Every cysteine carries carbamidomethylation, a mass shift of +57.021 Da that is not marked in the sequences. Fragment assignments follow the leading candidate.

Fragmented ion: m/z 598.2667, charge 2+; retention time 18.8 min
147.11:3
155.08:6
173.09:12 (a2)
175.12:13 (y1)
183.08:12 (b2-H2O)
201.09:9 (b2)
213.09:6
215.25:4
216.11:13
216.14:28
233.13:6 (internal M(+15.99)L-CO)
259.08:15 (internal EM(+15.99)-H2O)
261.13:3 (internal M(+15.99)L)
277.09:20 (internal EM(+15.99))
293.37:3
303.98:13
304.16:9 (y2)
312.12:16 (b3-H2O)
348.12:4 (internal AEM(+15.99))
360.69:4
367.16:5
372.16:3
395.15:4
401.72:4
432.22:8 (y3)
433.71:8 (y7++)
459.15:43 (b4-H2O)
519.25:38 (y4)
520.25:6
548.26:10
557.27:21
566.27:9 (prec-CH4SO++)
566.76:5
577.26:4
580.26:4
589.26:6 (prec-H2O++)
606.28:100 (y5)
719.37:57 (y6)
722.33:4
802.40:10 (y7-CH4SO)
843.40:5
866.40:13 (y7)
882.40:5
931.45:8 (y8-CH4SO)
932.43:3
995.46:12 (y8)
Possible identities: {"EAEM(+15.99)LSSQER": 0.99}
PTMs: oxidation on M4
Formula: C46H78N14O21S
Theoretical neutral mass: 1194.5187 Da
Cleavages seen: 8 of 9
From protein: A-kinase anchoring protein 12 (AKAP12, A0A3Q1MSB2)
Residues: 472-481
Taxon: Bos taurus
Residues the ladder does not order: E1-A2

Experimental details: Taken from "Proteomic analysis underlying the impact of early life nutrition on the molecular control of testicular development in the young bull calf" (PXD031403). This one is from Bos taurus. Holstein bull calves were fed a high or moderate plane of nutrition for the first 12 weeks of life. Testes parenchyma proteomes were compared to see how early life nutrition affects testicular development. Protease: trypsin. Fragment spectra were generated by HCD and measured on Q Exactive.